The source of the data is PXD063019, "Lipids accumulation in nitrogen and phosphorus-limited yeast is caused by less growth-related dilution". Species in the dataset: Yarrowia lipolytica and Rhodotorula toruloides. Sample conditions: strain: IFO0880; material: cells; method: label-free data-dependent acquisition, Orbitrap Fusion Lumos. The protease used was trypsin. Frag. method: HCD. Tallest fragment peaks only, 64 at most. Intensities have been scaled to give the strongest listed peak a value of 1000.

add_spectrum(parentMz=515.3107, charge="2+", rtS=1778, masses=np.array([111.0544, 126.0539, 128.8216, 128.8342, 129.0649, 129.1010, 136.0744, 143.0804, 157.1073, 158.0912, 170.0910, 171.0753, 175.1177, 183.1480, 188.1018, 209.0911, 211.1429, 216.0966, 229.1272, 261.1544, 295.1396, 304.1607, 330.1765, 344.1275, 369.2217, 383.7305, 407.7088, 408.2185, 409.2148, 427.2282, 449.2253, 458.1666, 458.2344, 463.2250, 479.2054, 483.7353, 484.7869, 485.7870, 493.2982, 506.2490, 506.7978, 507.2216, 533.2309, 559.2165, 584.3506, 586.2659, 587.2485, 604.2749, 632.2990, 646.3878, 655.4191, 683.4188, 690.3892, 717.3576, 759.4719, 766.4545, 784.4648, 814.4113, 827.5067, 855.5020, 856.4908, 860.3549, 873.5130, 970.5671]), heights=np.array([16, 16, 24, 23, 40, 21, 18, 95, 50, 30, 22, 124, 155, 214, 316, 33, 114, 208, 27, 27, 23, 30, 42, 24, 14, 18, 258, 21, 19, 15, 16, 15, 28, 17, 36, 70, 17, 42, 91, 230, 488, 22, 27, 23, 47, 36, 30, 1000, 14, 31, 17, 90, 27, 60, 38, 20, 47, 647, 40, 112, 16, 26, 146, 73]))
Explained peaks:
| m/z | ion |
|---|---|
| 157.1073 | y1-H2O |
| 158.0912 | y1-NH3 |
| 175.1177 | y1 |
| 229.1272 | y2-NH3 |
| 330.1765 | y3-NH3 |
| 383.7305 | b7-H2O^2 |
| 506.7978 | parent-NH3^2 |
| 584.3506 | b5 |
| 646.3878 | y6 |
| 655.4191 | a6 |
| 683.4188 | b6 |
| 759.4719 | y7 |
| 766.4545 | b7-H2O |
| 784.4648 | b7 |
| 827.5067 | a8 |
| 855.5020 | b8 |
| 856.4908 | y8-NH3 |
| 873.5130 | y8 |
Suggested sequence: RNISLVTAR
Estimated confidence: 99%
Runners-up: n/a
Modifications: none
Elemental formula: C43H80N16O13
Error: -2.2 ppm
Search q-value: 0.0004
Precursor neutral mass: 1028.607 Da
Order not fixed by the main ion series: S4-L5